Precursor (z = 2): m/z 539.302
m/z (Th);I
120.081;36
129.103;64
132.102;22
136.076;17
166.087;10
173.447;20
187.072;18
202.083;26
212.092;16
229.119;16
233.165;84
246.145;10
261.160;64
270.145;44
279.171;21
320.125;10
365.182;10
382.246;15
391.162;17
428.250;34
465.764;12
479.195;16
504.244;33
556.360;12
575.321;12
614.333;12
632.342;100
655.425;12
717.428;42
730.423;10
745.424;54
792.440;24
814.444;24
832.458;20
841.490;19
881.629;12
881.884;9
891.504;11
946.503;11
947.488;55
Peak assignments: 132.102 y1, 246.145 y2, 428.250 b4, 575.321 b5, 632.342 b6, 745.424 b7, 832.458 b8, 946.503 b9, 229.119 y2-NH3, 614.333 b6-H2O, 814.444 b8-H2O, 717.428 a7, 320.125 internal DFG, 391.162 internal ADFG, 120.081 immonium F
Candidates: {"KIADFGLSNL": "99%"}
Formula: C49H80N12O15 | Backbone bonds with an ion: 6 of 9 | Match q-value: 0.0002 | Residues whose order the peaks leave open: K1-D4

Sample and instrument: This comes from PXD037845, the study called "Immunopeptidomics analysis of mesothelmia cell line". The sample analysed here came from Homo sapiens. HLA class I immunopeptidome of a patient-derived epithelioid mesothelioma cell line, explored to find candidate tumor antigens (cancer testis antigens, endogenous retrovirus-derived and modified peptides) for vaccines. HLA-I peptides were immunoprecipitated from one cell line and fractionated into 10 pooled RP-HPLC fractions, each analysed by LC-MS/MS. Measurement was carried out with no protease digestion. Recorded on Orbitrap Fusion.